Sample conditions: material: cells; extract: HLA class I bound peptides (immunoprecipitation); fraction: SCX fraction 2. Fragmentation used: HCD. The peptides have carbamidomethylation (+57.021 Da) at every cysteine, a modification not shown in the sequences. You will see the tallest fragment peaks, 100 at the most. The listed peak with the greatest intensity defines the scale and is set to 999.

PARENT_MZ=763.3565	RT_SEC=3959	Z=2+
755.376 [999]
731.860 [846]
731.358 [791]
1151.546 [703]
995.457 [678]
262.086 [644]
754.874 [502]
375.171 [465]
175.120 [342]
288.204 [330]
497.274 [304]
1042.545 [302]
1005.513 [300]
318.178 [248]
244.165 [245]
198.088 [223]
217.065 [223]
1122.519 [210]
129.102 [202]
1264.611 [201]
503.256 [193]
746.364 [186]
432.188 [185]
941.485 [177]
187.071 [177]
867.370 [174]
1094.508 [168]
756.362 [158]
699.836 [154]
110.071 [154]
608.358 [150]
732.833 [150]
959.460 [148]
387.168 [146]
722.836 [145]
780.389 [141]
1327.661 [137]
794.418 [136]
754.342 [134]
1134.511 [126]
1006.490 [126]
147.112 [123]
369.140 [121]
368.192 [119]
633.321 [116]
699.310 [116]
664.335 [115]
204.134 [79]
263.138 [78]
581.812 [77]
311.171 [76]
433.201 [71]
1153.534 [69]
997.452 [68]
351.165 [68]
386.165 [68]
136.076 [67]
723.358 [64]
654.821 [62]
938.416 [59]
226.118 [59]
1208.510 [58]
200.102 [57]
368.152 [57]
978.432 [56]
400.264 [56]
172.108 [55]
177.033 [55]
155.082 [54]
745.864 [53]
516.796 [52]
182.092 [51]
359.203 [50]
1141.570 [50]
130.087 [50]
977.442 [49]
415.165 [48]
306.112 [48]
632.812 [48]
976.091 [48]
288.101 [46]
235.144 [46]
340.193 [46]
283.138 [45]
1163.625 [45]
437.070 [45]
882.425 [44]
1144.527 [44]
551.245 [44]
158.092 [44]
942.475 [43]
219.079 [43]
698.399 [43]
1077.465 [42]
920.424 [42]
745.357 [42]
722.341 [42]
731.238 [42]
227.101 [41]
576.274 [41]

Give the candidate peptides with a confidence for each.
M(ox)NLGVGAYRDDNGK
Conf.: 0.99

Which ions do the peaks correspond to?
731.860 precursor-CH4SO 2+ M+1; 731.358 precursor-CH4SO 2+; 1151.546 y11; 995.457 y9; 262.086 b2; 375.171 b3; 318.178 y3; 198.088 b2-CH4SO; 129.102 y1-H2O; 1264.611 y12; 432.188 b4; 1094.508 y10; 754.342 precursor-H2O 2+; 1134.511 y11-NH3; 147.112 y1; 368.192 b4-CH4SO; 204.134 y2; 311.171 b3-CH4SO; 433.201 y4; 136.076 immonium Y; 938.416 y8; 978.432 y9-NH3; 130.087 y1-NH3; 977.442 y9-H2O; 415.165 b4-NH3; 632.812 y12 2+; 1144.527 b11-CH4SO; 920.424 y8-H2O; 576.274 y11 2+

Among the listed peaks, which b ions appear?
b2, b3 and b4.

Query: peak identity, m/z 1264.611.
The m/z 1264.611 peak is y12, meaning the last 12 residues (LGVGAYRDDNGK), charge 1+.

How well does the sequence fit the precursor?
The theoretical value, m/z 763.3568, yields a relative error of -0.4 ppm.